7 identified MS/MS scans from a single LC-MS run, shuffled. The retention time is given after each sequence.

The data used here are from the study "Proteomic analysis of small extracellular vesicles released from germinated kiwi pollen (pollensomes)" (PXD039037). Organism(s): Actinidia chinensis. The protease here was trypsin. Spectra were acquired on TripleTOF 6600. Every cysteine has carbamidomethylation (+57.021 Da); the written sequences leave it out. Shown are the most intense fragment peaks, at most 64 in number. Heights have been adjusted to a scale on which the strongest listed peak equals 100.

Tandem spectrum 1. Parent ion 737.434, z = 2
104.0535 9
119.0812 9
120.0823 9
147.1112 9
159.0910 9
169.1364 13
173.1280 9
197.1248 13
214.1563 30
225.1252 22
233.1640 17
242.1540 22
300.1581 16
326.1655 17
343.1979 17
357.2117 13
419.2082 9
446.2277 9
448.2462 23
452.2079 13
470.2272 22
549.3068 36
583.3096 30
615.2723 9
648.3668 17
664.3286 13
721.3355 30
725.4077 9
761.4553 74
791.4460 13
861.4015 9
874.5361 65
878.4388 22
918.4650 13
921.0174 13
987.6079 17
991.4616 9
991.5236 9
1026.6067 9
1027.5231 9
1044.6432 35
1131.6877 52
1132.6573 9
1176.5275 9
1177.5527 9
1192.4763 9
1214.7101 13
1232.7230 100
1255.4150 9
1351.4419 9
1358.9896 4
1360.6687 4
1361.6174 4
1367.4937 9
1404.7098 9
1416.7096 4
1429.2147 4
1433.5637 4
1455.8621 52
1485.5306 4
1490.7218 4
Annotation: y1 at 147.1112, y5 at 549.3068, y6 at 648.3668, y7 at 761.4553, y8 at 874.5361, y9 at 987.6079, y10 at 1044.6432, y11 at 1131.6877, y12 at 1232.7230, b2 at 242.1540, b3 at 343.1979, b10 at 1026.6067, y12-H2O at 1214.7101, b2-NH3 at 225.1252, b3-NH3 at 326.1655, b5-NH3 at 470.2272, b6-NH3 at 583.3096, a2 at 214.1563, imm F at 120.0823
Best candidate: QLTSGLLLVTGPFK
Reliability: 99%
Eluted at 41.2 min

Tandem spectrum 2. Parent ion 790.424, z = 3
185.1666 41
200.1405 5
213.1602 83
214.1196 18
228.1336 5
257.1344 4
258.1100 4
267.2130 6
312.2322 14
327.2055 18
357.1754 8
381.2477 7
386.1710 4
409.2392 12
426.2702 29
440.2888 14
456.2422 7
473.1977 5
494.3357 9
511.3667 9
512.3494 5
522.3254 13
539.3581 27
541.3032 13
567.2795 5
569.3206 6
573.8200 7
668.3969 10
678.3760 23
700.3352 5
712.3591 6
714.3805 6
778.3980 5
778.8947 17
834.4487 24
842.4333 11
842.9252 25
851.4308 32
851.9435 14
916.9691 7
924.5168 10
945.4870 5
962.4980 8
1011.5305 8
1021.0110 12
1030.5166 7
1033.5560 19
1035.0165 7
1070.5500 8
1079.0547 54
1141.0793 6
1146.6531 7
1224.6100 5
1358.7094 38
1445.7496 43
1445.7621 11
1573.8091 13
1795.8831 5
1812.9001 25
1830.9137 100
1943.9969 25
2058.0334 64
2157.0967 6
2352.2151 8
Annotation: y5 at 541.3032, y6 at 678.3760, y8 at 834.4487, y9 at 962.4980, y10 at 1033.5560, y11 at 1146.6531, y11^2 at 573.8200, y13 at 1358.7094, y14 at 1445.7496, y15 at 1573.8091, y16^2 at 851.4308, y17 at 1830.9137, y18 at 1943.9969, y19 at 2058.0334, y20 at 2157.0967, y20^2 at 1079.0547, b2 at 213.1602, b3 at 312.2322, b4 at 426.2702, b5 at 539.3581, b6 at 668.3969, b8 at 924.5168, b9 at 1011.5305, y9-NH3 at 945.4870, y14-H2O^2 at 714.3805, y15-H2O^2 at 778.3980, y15-NH3^2 at 778.8947, y16-H2O^2 at 842.4333, y16-NH3^2 at 842.9252, y17-H2O at 1812.9001, y19-NH3^2 at 1021.0110, y20-NH3^2 at 1070.5500, b4-NH3 at 409.2392, b5-NH3 at 522.3254, a2 at 185.1666, internal NI-CO at 200.1405, internal VN at 214.1196, internal NI at 228.1336, internal EQ at 258.1100, internal NIE at 357.1754, internal LVNI at 440.2888, internal VNIE at 456.2422, internal EQQS at 473.1977
Best candidate: VLVNIEQQSPDIAQGVHGHLSK
Reliability: 99%
Eluted at 27.8 min

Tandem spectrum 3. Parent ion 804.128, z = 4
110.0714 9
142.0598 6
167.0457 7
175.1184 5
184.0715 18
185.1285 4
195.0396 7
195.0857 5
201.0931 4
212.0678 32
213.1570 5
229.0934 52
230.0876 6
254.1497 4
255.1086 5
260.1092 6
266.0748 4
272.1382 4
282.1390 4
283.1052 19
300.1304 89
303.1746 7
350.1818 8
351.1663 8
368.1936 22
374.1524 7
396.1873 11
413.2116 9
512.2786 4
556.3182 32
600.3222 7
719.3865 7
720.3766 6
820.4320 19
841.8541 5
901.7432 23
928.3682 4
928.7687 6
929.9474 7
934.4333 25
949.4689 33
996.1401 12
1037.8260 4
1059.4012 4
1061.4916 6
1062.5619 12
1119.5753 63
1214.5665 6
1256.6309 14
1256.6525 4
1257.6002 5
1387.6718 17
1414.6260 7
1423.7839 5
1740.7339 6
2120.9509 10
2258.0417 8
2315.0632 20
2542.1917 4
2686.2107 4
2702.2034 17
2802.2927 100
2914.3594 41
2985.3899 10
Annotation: y1 at 175.1184, y2 at 303.1746, y5 at 556.3182, y6 at 719.3865, y7 at 820.4320, y8 at 949.4689, y9 at 1062.5619, y10 at 1119.5753, y11 at 1256.6309, y12 at 1387.6718, y16^2 at 929.9474, y18 at 2120.9509, y19 at 2258.0417, y20 at 2315.0632, y21^2 at 1214.5665, y22 at 2542.1917, y23 at 2702.2034, y24^3 at 934.4333, y25 at 2914.3594, y26 at 2985.3899, b2 at 229.0934, b3 at 300.1304, b4 at 413.2116, b5 at 512.2786, b2-NH3 at 212.0678, b3-NH3 at 283.1052, b4-NH3 at 396.1873, a3 at 272.1382, internal AI at 185.1285, internal GH at 195.0857, internal IV at 213.1570, internal PGV at 254.1497, imm H at 110.0714
Best candidate: NNAIVCNIGHFDNEIDMHGLETYPGVQR
Reliability: 90%
Could also be: NNAIVCNIGHFDNEIDMHGLETYPGINR (confidence 10%)
More than one peptide fits the precursor and some of the fragments.
Eluted at 35.9 min

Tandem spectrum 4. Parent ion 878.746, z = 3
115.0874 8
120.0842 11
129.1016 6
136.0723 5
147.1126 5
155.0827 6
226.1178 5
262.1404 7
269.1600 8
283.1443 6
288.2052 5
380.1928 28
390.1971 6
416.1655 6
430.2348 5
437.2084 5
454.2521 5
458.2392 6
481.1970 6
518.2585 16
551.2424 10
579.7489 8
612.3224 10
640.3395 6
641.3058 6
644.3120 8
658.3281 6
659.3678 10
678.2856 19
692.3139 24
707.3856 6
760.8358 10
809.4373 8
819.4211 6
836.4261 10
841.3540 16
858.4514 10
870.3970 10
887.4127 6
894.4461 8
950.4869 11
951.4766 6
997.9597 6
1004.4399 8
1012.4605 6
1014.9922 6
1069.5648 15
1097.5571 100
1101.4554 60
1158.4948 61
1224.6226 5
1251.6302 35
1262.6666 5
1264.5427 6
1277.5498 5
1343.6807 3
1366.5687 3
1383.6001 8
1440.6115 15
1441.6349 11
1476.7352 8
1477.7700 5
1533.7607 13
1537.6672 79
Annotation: y1 at 147.1126, y2 at 262.1404, y4 at 390.1971, y6 at 518.2585, y7 at 678.2856, y8 at 841.3540, y10 at 1101.4554, y10^2 at 551.2424, y11 at 1158.4948, y11^2 at 579.7489, y13 at 1383.6001, y13^2 at 692.3139, y14 at 1440.6115, y15 at 1537.6672, y20^2 at 997.9597, b4 at 454.2521, b9 at 950.4869, b10 at 1097.5571, b12 at 1251.6302, b14 at 1476.7352, b15 at 1533.7607, y1-H2O at 129.1016, y13-NH3 at 1366.5687, y15-NH3^2 at 760.8358, a10 at 1069.5648, internal PG at 155.0827, internal PQ at 226.1178, internal PGPQ at 380.1928, internal PVGGF at 458.2392
Best candidate: WPIGWPVGGFPGPQGPYYCGAGADK
Reliability: 99%
Eluted at 42.9 min

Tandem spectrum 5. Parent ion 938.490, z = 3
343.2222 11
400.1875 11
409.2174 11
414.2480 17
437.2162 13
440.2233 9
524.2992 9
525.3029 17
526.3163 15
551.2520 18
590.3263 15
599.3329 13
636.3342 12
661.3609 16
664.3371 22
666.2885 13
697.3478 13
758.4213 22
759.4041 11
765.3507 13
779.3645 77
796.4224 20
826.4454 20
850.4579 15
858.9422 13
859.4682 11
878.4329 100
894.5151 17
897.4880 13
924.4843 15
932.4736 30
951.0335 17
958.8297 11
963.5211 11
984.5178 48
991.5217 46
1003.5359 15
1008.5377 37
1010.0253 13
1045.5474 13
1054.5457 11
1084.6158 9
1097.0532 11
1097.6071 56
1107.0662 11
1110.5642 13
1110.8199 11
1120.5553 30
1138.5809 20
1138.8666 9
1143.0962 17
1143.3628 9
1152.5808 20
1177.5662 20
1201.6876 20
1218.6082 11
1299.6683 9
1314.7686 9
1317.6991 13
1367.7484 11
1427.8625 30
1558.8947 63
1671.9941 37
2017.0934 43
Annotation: y4 at 414.2480, y6 at 599.3329, y8 at 826.4454, y9 at 897.4880, y10 at 984.5178, y11 at 1097.6071, y14 at 1367.7484, b4 at 400.1875, b7 at 697.3478, b8 at 796.4224, b9 at 924.4843, b11 at 1152.5808, b12 at 1299.6683, y12-NH3^2 at 590.3263, p-H2O^3 at 932.4736, internal PSLVQ at 525.3029
Best candidate: ANVDPSLVQEVFFGNVLSANLGQAPAR
Reliability: 99%
Eluted at 44.3 min

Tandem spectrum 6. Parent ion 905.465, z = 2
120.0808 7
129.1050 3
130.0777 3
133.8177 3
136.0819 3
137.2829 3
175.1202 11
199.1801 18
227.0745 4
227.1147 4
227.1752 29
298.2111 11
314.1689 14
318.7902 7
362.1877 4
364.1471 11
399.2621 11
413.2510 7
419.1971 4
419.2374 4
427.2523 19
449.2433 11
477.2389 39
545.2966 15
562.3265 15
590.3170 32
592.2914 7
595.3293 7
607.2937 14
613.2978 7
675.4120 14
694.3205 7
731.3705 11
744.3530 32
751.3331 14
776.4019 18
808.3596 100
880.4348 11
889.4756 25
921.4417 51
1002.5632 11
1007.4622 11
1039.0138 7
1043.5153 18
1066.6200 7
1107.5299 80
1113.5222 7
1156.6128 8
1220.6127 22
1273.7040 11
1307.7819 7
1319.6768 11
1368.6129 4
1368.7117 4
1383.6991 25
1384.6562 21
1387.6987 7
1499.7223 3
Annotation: y1 at 175.1202, y5 at 607.2937, y6 at 694.3205, y7 at 751.3331, y8 at 808.3596, y9 at 921.4417, y10 at 1107.5299, y11 at 1220.6127, y12 at 1383.6991, b2 at 227.1752, b3 at 298.2111, b4 at 427.2523, b5 at 590.3170, b7 at 889.4756, b8 at 1002.5632, y11-CH4SO at 1156.6128, y12-CH4SO at 1319.6768, a2 at 199.1801, a4 at 399.2621, a5 at 562.3265, internal IAE at 314.1689, internal AEY at 364.1471, internal IWI at 413.2510
Best candidate: IIAEYIWIGGSGM(+15.99)DLR
Reliability: 99%
Eluted at 39.5 min

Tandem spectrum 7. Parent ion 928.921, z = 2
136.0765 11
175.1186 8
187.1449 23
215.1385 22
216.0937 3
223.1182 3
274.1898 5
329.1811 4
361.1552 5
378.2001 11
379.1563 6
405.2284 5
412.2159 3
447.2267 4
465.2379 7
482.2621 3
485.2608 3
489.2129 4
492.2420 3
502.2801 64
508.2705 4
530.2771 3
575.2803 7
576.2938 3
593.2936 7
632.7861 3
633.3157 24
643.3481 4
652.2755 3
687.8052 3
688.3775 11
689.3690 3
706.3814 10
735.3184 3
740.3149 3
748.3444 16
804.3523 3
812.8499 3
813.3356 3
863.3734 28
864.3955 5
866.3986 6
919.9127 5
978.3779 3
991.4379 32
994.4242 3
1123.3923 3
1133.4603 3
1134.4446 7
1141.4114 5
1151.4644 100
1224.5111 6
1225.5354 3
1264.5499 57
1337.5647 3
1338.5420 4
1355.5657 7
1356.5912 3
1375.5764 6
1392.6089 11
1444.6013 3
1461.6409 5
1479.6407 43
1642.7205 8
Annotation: y1 at 175.1186, y2 at 274.1898, y3 at 405.2284, y4 at 502.2801, y5 at 633.3157, y6 at 748.3444, y7 at 863.3734, y8 at 991.4379, y9 at 1151.4644, y10 at 1264.5499, y10^2 at 632.7861, y11 at 1392.6089, y12 at 1479.6407, y12^2 at 740.3149, y13 at 1642.7205, b2 at 215.1385, b3 at 378.2001, b4 at 465.2379, b5 at 593.2936, b6 at 706.3814, b7 at 866.3986, b10 at 1224.5111, b11 at 1355.5657, y4-NH3 at 485.2608, y9-H2O at 1133.4603, y9-NH3 at 1134.4446, y11-NH3 at 1375.5764, y11-H2O^2 at 687.8052, y12-H2O at 1461.6409, y13-H2O^2 at 812.8499, y13-NH3^2 at 813.3356, b4-H2O at 447.2267, b5-H2O at 575.2803, b6-H2O at 688.3775, b11-H2O at 1337.5647, b11-NH3 at 1338.5420, a2 at 187.1449, p-H2O^2 at 919.9127, internal SQL at 329.1811, internal SQLC at 489.2129, internal IYSQ at 492.2420, imm Y at 136.0765
Best candidate: TIYSQLCQDDMPMVR
Reliability: 99%
Eluted at 33.7 min